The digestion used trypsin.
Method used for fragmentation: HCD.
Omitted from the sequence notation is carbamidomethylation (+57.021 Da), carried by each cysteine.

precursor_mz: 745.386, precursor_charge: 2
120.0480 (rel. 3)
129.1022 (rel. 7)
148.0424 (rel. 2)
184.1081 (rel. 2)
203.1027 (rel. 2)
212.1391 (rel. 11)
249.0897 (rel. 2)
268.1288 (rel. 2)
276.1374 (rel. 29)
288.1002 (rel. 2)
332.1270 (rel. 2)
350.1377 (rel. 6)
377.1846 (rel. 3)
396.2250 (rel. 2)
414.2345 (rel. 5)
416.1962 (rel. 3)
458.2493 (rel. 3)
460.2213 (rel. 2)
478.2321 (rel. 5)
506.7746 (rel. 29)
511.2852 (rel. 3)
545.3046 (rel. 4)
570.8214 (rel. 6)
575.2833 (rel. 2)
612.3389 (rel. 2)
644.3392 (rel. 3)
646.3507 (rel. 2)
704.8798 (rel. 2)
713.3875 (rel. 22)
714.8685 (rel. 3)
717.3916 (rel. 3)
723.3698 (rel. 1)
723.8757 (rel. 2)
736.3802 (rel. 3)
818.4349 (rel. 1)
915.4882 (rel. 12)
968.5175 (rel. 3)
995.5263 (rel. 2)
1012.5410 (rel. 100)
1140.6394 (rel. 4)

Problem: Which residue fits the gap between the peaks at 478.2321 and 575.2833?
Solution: The residue matching the gap of 97.0512 is proline (P), residue mass 97.0528.

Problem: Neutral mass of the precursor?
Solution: Subtract 1.00728 from the m/z and multiply the result by 2: 1488.757 Da.

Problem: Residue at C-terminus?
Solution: Arginine (R)

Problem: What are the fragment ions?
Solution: {"b2": 203.1027, "int(TM(+15.99))": 249.0897, "int(M(+15.99)K)": 276.1374, "b3-H2O": 332.1270, "b3": 350.1377, "int(TM(+15.99)K)": 377.1846, "b4-CH4SO": 414.2345, "y9++": 458.2493, "b4-H2O": 460.2213, "b4": 478.2321, "y10++": 506.7746, "b5-CH4SO": 511.2852, "y5": 545.3046, "y11++": 570.8214, "b5": 575.2833, "y12-CH4SO++": 612.3389, "y12++": 644.3392, "y6": 646.3507, "p-CH4SO++": 713.3875, "y7": 717.3916, "p-H2O++": 736.3802, "y8": 818.4349, "y9": 915.4882, "y10": 1012.5410, "y11": 1140.6394}

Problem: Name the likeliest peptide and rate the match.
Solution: TTM(+15.99)KPPTATPTTAR
Certainty: 0.99

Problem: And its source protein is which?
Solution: Mucin-20 (MUC20, Q8N307), residues 634 to 647.

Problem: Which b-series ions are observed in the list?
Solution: b2, b3, b4 and b5.